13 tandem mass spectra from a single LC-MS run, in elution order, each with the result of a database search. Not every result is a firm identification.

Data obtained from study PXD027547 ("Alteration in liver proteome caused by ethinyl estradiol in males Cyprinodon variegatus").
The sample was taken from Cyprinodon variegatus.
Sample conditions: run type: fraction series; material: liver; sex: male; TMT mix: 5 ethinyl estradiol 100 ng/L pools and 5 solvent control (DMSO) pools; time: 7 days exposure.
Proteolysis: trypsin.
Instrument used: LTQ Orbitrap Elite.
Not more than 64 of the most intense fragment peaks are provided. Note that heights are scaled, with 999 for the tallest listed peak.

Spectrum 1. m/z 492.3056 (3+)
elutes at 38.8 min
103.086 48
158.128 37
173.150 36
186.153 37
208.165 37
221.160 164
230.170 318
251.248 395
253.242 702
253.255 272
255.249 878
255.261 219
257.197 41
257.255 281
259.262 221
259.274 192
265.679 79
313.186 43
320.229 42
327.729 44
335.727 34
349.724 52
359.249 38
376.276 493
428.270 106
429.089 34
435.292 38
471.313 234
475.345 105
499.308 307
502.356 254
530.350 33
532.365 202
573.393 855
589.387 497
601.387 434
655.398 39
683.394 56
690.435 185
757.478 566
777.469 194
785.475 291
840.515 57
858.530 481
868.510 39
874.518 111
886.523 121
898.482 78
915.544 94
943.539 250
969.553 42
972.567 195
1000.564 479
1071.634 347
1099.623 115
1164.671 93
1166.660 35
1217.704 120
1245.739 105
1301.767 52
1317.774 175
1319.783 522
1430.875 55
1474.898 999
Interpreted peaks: 376.276 y1 +K[+229.1629], 475.345 y2 +V, 874.518 y6, 530.350 b3 +TAK[+229.1629], 265.679 b3++, 601.387 b4 +A, 1000.564 b8, 1099.623 b9 +V, 359.249 y1-NH3, 502.356 a3, 573.393 a4, 972.567 a8, 1071.634 a9, 1474.898 parent, 230.170 tag ion
Possible peptides:
1) TAK[+229.1629]AQAAEVK[+229.1629]: less likely

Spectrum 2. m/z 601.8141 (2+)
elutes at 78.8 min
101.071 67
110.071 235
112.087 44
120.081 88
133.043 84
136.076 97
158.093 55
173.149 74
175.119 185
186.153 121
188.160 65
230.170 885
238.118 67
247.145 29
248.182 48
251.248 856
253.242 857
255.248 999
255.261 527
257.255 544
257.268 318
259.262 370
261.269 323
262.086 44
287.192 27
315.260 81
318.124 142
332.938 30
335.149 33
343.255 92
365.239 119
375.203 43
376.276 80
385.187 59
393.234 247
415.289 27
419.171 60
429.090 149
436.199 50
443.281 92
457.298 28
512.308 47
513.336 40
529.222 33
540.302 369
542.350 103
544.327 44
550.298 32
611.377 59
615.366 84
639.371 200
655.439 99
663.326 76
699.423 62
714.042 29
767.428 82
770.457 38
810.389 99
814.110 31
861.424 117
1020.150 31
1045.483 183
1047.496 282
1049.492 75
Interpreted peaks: 175.119 y1 +R, 335.149 y2 +C[+57.0215], 436.199 y3 +T, 663.326 y5 +VQ, 810.389 y6 +F, 393.234 b1 +[+229.1629]-Y, 540.302 b2 +F, 639.371 b3 +V, 767.428 b4 +Q, 158.093 y1-NH3, 318.124 y2-NH3, 419.171 y3-NH3, 365.239 a1, 512.308 a2, 611.377 a3, 101.071 Q immonium, 112.087 R-NH3 immonium, 120.081 F immonium, 133.043 C(cam) immonium, 136.076 Y immonium, 230.170 tag ion
Possible peptides:
1) [+229.1629]-YFVQTC[+57.0215]R: almost certain
Matched intensity: 29%
Backbone bonds with an ion: 6 of 6
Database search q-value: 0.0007

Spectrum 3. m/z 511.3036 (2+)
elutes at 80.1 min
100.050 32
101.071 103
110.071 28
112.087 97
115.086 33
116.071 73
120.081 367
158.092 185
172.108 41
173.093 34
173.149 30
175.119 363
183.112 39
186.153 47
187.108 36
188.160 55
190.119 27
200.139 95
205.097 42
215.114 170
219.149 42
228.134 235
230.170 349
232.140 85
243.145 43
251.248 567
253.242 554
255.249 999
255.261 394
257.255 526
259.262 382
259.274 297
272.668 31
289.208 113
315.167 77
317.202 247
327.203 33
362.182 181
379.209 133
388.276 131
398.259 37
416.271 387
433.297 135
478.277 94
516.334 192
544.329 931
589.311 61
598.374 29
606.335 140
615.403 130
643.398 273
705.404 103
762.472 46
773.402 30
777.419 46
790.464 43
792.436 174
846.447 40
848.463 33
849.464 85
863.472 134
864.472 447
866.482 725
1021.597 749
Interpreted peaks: 175.119 y1 +R, 232.140 y2 +G, 379.209 y3 +F, 478.277 y4 +V, 606.335 y5 +Q, 705.404 y6 +V, 317.202 b1 +[+229.1629]-S, 416.271 b2 +V, 544.329 b3 +Q, 643.398 b4 +V, 790.464 b5 +F, 158.092 y1-NH3, 215.114 y2-NH3, 362.182 y3-NH3, 589.311 y5-NH3, 398.259 b2-H2O, 289.208 a1, 388.276 a2, 516.334 a3, 615.403 a4, 762.472 a5, 1021.597 parent, 327.203 int(VQV), 101.071 Q immonium, 112.087 R-NH3 immonium, 120.081 F immonium, 230.170 tag ion
Possible peptides:
1) [+229.1629]-SVQVFGR: almost certain
Matched intensity: 46%
Backbone bonds with an ion: 6 of 6
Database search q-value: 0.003
Protein: Small ribosomal subunit protein uS9 (A0A3Q2EBC2)

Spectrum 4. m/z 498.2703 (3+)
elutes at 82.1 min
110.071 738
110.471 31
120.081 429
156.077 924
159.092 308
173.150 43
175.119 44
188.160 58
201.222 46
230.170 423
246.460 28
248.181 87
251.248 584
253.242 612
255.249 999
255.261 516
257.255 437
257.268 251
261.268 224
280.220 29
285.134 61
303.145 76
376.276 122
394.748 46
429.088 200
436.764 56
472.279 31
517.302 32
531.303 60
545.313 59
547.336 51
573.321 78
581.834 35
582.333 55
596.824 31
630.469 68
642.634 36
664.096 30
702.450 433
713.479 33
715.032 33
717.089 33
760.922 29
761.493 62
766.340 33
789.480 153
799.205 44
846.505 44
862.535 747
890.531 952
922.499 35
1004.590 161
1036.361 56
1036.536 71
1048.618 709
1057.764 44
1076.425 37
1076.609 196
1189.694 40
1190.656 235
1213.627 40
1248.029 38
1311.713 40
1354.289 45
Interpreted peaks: 156.077 y1 +H, 303.145 y2 +F, 702.450 b2 +[+229.1629]-K[+229.1629]D, 789.480 b3 +S, 890.531 b4 +T, 1076.609 b5 +W, 1190.656 b6 +N, 285.134 y2-H2O, 436.764 b4-H2O++, 761.493 a3, 862.535 a4, 1048.618 a5, 110.071 H immonium, 120.081 F immonium, 159.092 W immonium, 230.170 tag ion
Possible peptides:
1) [+229.1629]-K[+229.1629]DSTWNFH: almost certain
Matched intensity: 53%
Backbone bonds with an ion: 6 of 7
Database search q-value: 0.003
Protein: protein-glutamine gamma-glutamyltransferase (A0A3Q2CZ39)

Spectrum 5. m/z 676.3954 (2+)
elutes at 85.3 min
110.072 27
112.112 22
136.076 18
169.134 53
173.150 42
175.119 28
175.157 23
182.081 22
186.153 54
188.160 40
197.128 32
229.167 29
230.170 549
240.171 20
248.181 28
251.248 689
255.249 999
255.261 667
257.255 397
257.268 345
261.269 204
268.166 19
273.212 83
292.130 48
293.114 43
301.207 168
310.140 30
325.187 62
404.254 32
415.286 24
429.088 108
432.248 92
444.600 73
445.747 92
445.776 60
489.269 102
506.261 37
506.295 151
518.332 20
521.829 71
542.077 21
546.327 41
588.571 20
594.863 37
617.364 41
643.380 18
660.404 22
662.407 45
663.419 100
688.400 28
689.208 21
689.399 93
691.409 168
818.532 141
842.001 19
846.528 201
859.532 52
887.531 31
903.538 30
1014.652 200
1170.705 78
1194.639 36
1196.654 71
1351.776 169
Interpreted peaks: 182.081 y1 +Y, 310.140 y2 +Q, 506.261 y4 +PV, 301.207 b1 +[+229.1629]-A, 432.248 b2 +M, 489.269 b3 +G, 846.528 b4 +K[+229.1629], 521.829 b6++ +PV, 1170.705 b7 +Q, 292.130 y2-H2O, 293.114 y2-NH3, 273.212 a1, 404.254 a2, 818.532 a4, 1351.776 parent, 136.076 Y immonium, 230.170 tag ion
Possible peptides:
1) [+229.1629]-AMGK[+229.1629]PVQY: more likely than not

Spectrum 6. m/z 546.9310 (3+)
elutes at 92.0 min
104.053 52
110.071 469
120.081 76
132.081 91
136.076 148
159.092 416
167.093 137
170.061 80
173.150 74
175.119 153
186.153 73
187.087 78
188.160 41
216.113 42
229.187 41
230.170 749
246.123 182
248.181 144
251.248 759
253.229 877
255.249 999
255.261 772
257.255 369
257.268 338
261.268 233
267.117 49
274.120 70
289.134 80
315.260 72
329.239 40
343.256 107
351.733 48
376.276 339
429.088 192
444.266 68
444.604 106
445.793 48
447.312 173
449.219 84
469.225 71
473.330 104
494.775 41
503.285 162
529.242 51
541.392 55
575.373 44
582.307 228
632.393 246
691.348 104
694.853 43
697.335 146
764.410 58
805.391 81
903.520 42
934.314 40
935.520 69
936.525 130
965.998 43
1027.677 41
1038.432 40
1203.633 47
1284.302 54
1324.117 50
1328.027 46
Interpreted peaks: 175.119 y1 +R, 469.225 y3 +YM, 582.307 y4 +L, 697.335 y5 +D, 343.256 b1 +[+229.1629]-L, 503.285 b2 +C[+57.0215], 691.348 b4 +MG, 805.391 b5 +N, 529.242 b7++ +HD, 289.134 y2-NH3, 315.260 a1, 104.053 M immonium, 110.071 H immonium, 136.076 Y immonium, 230.170 tag ion
Possible peptides:
1) [+229.1629]-LC[+57.0215]MGNHDLYMR: almost certain
Matched intensity: 25%
Backbone bonds with an ion: 8 of 10
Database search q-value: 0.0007

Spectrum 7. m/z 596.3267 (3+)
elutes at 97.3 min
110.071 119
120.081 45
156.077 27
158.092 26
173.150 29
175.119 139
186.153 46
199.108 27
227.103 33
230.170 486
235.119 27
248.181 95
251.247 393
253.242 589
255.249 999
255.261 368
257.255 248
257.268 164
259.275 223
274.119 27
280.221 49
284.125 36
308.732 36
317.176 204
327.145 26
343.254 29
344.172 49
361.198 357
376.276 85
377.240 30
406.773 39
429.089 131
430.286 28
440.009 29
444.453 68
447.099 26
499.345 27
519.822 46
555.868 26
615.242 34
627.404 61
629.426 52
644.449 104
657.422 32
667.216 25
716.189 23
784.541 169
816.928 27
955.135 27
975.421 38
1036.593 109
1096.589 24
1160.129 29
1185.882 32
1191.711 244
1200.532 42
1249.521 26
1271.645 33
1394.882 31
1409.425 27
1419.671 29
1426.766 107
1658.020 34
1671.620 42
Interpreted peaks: 175.119 y1 +R, 361.198 y2 +W, 1200.532 y10, 644.449 b2 +[+229.1629]-K[+229.1629]G, 406.773 b4++ +PA, 519.822 b6++ +PE, 1426.766 b9 +SWD, 158.092 y1-NH3, 344.172 y2-NH3, 230.170 tag ion
Possible peptides:
1) [+229.1629]-K[+229.1629]GPAPESWDWR: highly likely
Matched intensity: 20%
Backbone bonds with an ion: 6 of 10
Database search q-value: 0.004

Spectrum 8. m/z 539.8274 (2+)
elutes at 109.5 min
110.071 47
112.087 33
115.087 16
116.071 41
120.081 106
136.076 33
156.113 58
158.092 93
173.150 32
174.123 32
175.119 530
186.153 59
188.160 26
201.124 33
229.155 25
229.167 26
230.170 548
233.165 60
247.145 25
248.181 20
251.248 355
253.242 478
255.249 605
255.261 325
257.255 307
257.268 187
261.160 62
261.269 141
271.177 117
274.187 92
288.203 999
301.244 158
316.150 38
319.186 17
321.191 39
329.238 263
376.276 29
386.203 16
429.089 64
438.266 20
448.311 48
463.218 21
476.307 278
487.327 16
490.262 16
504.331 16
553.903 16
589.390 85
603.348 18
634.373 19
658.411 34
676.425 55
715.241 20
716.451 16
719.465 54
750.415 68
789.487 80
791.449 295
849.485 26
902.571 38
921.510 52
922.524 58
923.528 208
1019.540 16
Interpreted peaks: 175.119 y1 +R, 288.203 y2 +I, 490.262 y4 +SD, 603.348 y5 +I, 750.415 y6 +F, 329.238 b1 +[+229.1629]-V, 476.307 b2 +F, 589.390 b3 +I, 676.425 b4 +S, 791.449 b5 +D, 158.092 y1-NH3, 271.177 y2-NH3, 386.203 y3-NH3, 658.411 b4-H2O, 301.244 a1, 448.311 a2, 201.124 int(IS), 233.165 int(FI-CO), 261.160 int(FI), 316.150 int(ISD), 463.218 int(FISD), 112.087 R-NH3 immonium, 120.081 F immonium, 230.170 tag ion
Possible peptides:
1) [+229.1629]-VFISDIR: almost certain
Matched intensity: 52%
Backbone bonds with an ion: 6 of 6
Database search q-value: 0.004

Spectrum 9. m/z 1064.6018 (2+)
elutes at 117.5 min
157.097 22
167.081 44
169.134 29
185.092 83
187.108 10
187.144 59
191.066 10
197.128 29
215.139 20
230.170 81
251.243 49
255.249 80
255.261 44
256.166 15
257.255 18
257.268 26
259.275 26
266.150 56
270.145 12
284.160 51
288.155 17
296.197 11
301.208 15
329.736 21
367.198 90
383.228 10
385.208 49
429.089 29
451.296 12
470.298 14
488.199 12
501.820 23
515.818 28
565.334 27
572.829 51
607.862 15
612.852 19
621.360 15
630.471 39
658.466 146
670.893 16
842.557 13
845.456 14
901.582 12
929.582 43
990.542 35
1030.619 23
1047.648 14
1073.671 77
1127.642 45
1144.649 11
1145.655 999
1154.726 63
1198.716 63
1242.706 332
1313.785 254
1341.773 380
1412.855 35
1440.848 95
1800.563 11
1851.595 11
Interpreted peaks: 191.066 y2 +GD, 301.208 b1 +[+229.1629]-A, 658.466 b2 +K[+229.1629], 842.557 b4 +PS, 929.582 b5 +S, 1145.655 b7 +TD, 1242.706 b8 +P, 1341.773 b9 +V, 1440.848 b10 +V, 1127.642 b7-H2O, 612.852 b8-H2O++, 630.471 a2, 901.582 a5, 1313.785 a9, 1412.855 a10, 157.097 int(PS-CO), 167.081 int(PS-H2O), 169.134 int(PV-CO), 185.092 int(PS), 187.108 int(SV), 187.144 int(TL-CO), 197.128 int(PV), 215.139 int(TL), 266.150 int(VPS-H2O), 270.145 int(SVT-H2O), 284.160 int(VPS), 288.155 int(SVT), 296.197 int(PVV), 383.228 int(VVPS), 385.208 int(PSVT), 488.199 int(PSSTD), 230.170 tag ion
Possible peptides:
1) [+229.1629]-AK[+229.1629]PSSTDPVVPSVTLGD: almost certain
Matched intensity: 77%
Backbone bonds with an ion: 9 of 16
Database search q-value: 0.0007

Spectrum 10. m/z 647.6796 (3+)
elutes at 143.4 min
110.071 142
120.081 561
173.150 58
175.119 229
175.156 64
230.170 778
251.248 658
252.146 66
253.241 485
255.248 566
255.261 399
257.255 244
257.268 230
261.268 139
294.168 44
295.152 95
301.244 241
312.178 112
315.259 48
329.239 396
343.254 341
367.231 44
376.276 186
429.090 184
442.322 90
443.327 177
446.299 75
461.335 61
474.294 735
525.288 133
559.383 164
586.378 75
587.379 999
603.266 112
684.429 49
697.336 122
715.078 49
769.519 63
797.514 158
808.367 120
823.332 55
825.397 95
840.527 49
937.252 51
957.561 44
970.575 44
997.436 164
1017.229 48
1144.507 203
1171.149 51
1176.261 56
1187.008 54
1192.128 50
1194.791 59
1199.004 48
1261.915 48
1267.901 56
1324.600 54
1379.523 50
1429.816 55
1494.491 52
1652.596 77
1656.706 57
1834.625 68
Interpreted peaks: 175.119 y1 +R, 312.178 y2 +H, 525.288 y4 +NV, 697.336 y6 +GD, 825.397 y7 +Q, 997.436 y9 +GD, 1144.507 y10 +F, 343.254 b1 +[+229.1629]-L, 474.294 b2 +M, 587.379 b3 +L, 684.429 b4 +P, 797.514 b5 +L, 294.168 y2-H2O, 295.152 y2-NH3, 808.367 y7-NH3, 315.259 a1, 446.299 a2, 559.383 a3, 769.519 a5, 110.071 H immonium, 120.081 F immonium, 230.170 tag ion
Possible peptides:
1) [+229.1629]-LMLPLFGDQGDNVHR: almost certain
Matched intensity: 49%
Backbone bonds with an ion: 11 of 14
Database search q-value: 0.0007

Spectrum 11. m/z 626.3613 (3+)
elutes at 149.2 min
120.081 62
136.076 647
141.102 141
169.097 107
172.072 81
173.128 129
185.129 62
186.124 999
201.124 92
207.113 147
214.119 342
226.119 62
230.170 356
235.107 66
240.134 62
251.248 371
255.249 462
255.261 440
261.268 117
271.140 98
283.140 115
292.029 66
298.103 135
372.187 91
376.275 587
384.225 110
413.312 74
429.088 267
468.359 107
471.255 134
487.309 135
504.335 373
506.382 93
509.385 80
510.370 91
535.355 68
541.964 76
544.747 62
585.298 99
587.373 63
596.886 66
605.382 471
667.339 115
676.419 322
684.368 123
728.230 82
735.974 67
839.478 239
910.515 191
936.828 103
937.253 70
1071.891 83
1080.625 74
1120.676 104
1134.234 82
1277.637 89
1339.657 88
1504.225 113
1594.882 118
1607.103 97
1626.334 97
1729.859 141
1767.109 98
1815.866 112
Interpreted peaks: 376.275 y1 +K[+229.1629], 504.335 y2 +Q, 605.382 y3 +T, 676.419 y4 +A, 839.478 y5 +Y, 910.515 y6 +A, 1080.625 y8 +AV, 214.119 b2 +NV, 471.255 b5 +SLG, 585.298 b6 +N, 684.368 b7 +V, 487.309 y2-NH3, 587.373 y3-H2O, 283.140 b3-H2O, 667.339 b7-NH3, 186.124 a2, 172.072 int(GN), 173.128 int(SL-CO), 185.129 int(LA), 201.124 int(SL), 207.113 int(AY-CO), 235.107 int(AY), 271.140 int(GNV), 372.187 int(SLGN), 384.225 int(LGNV), 136.076 Y immonium, 230.170 tag ion
Possible peptides:
1) NVSLGNVLAVAYATQK[+229.1629]: almost certain
Matched intensity: 58%
Backbone bonds with an ion: 11 of 15
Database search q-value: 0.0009
Protein: Dipeptidyl peptidase 3 (A0A3Q2E713)

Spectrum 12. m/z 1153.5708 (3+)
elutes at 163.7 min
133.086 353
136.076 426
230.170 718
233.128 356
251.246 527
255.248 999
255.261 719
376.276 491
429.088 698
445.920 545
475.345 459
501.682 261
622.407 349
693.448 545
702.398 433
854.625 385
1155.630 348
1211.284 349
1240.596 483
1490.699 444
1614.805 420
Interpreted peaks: 376.276 y1 +K[+229.1629], 475.345 y2 +V, 622.407 y3 +F, 693.448 y4 +A, 702.398 b4, 1240.596 b8, 1490.699 b10 +YS, 136.076 Y immonium, 230.170 tag ion
Possible peptides:
1) SQK[+229.1629]EPYYDYSGAFQC[+57.0215]LAEGAGDVAFVK[+229.1629]: highly likely
Matched intensity: 42%
Backbone bonds with an ion: 7 of 26
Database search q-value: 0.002
Protein: Serotransferrin (A0A3Q2DRA0)

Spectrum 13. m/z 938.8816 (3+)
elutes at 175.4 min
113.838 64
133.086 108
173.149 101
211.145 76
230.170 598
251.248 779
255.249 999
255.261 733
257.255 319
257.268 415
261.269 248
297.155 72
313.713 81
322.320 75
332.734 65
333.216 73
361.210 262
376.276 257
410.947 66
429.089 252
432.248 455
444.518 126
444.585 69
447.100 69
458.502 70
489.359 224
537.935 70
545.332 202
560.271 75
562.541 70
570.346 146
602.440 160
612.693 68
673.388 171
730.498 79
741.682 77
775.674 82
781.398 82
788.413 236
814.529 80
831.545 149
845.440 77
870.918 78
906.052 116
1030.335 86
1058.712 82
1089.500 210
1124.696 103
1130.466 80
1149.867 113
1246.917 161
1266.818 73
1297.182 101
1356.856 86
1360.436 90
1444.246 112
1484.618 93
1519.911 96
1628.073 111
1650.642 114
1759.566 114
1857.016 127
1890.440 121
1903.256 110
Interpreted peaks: 376.276 y1 +K[+229.1629], 489.359 y2 +I, 602.440 y3 +I, 730.498 y4 +Q, 831.545 y5 +T, 361.210 b1 +[+229.1629]-M, 432.248 b2 +A, 545.332 b3 +I, 673.388 b4 +Q, 788.413 b5 +N[+0.9840], 845.440 b6 +G, 1089.500 b8 +ED, 814.529 y5-NH3, 333.216 a1, 570.346 int(PK[+229.1629]D), 230.170 tag ion
Possible peptides:
1) [+229.1629]-MAIQN[+0.9840]GEDVPK[+229.1629]DILTQIIK[+229.1629]: almost certain
Matched intensity: 31%
Backbone bonds with an ion: 12 of 18
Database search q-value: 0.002